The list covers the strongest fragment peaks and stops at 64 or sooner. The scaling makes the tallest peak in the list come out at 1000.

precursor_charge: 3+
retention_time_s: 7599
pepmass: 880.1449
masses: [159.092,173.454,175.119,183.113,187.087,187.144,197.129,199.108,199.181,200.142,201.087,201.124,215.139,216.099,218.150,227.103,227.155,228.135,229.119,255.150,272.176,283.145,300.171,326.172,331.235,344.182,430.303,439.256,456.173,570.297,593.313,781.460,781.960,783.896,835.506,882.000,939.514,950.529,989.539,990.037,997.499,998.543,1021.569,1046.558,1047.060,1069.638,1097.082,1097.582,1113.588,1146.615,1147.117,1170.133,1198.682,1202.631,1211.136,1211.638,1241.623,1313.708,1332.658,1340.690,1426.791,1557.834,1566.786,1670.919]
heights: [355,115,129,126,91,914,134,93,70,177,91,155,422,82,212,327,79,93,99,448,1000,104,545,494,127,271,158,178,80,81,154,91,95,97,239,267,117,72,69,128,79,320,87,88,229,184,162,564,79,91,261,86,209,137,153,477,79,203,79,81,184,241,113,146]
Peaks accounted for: 218.150 [y2], 331.235 [y3], 430.303 [y4], 1069.638 [y10], 1198.682 [y11], 1313.708 [y12], 1426.791 [y13], 1557.834 [y14], 1670.919 [y15], 998.543 [y18^2], 1113.588 [y20^2], 1170.133 [y21^2], 300.171 [b2], 1211.136 [b21^2], 200.142 [y2-H2O], 201.124 [y2-NH3], 989.539 [y18-H2O^2], 990.037 [y18-NH3^2], 1202.631 [b21-NH3^2], 272.176 [a2], 326.172 [internal PEV], 439.256 [internal PEVL], 570.297 [internal PEVLM], 159.092 [imm W]
Proposed peptide: WLLTEPEVLMLDEPTRGIDVLAK
Confidence in the match: secure, 99%
Intensity explained: 44% | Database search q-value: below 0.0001 | Protein: Galactose/methyl galactoside import ATP-binding protein MglA (mglA, Q8REE1)
Probable second peptide in the scan: TIEVTNTDAEGRLTLADALTYIVR/3 at m/z 879.14, with 175.119 [y1], 215.139 [b2], 344.182 [b3], 835.506 [y7], 950.529 [y8], 1021.569 [y9]

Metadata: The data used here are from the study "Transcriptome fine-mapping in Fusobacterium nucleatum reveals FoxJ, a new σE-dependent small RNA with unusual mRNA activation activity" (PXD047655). This one is from Fusobacterium nucleatum subsp. nucleatum ATCC 23726. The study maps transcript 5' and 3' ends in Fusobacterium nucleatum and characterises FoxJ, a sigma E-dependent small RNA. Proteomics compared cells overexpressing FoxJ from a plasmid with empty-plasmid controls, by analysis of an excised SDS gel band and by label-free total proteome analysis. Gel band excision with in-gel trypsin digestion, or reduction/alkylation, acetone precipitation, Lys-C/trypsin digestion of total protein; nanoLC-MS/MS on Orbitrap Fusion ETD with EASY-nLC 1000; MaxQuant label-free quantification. Experimental condition: strain: ATCC 23726; material: cells; genome: NZ_CP028109.1. Cleavage enzyme: trypsin. The measurements used Orbitrap Fusion as the mass spectrometer and HCD for fragmentation.